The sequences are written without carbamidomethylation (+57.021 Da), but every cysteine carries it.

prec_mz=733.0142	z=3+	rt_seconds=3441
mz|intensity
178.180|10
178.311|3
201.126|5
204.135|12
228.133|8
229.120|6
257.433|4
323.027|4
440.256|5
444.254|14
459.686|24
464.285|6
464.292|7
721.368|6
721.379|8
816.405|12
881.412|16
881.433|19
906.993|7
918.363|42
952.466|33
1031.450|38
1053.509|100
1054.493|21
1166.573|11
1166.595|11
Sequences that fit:
* VQGQNEDM[Oxidation]LLTACEQFLGK: 0.99
Mods: oxidation on M8 | Molecular formula: C92H149N25O33S2 | Theoretical neutral mass: 2196.0191 Da | Mass error: +0.8 ppm | Intensity explained: 63% | Cleavages seen: 9 of 18 | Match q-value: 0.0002 | Protein match: Flotillin-1 (Flo1, O61491) | Organism: Drosophila melanogaster | Neutral mass: 2196.021 Da
Labelled peaks: y2 = 204.14; b2 = 228.13; y4 = 464.29; y6 = 721.38; y7 = 881.41; b8 = 918.36; y8 = 952.47; b9 = 1031.45; y9 = 1053.51; y10 = 1166.60

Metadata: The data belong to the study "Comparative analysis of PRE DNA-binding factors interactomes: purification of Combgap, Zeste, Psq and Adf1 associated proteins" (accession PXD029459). The sample derives from Drosophila melanogaster. S2 nuclear extract immunoprecipitated with antibody-coupled protein A Sepharose, SDS elution, TCA precipitation, SDC reduction/alkylation, trypsin digestion, SDB-RPS StageTip cleanup; nanoLC C18 reverse phase, Orbitrap Fusion Lumos, DDA with HCD. Sample conditions: strain: S2 cells; material: nuclear extract; extract: immunoprecipitation eluate. The digesting enzyme was trypsin. For these measurements the instrument was Orbitrap Fusion Lumos.